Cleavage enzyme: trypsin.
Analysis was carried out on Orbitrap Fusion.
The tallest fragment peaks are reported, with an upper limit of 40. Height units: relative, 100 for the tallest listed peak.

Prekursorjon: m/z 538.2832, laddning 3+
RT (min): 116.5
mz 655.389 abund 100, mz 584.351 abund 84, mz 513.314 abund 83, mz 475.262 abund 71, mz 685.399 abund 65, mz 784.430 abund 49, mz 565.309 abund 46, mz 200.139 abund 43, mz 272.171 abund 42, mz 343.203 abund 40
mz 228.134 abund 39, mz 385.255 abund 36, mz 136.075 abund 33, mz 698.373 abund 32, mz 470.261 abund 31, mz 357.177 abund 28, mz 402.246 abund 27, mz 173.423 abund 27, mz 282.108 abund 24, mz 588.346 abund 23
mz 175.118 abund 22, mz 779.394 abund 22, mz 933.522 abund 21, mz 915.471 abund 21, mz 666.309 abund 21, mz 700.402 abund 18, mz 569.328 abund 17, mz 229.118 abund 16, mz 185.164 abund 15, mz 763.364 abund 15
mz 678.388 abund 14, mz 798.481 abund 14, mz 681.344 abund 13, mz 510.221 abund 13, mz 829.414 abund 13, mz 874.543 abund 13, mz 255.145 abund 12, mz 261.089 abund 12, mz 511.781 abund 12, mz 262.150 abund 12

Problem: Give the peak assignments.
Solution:
y1	175.118
a2	200.139
b2	228.134
internal VE	229.118
y2-NH3	255.145
internal EM	261.089
y2	272.171
b3	357.177
y3	385.255
b4	470.261
y4	513.314
b5	569.328
y5	584.351
y6	655.389
b6-NH3	681.344
b6	698.373
y7	784.430
b7	829.414
y8	915.471

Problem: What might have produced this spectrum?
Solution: NLEIVEMEAAQLPR
Confidence in the match: 99%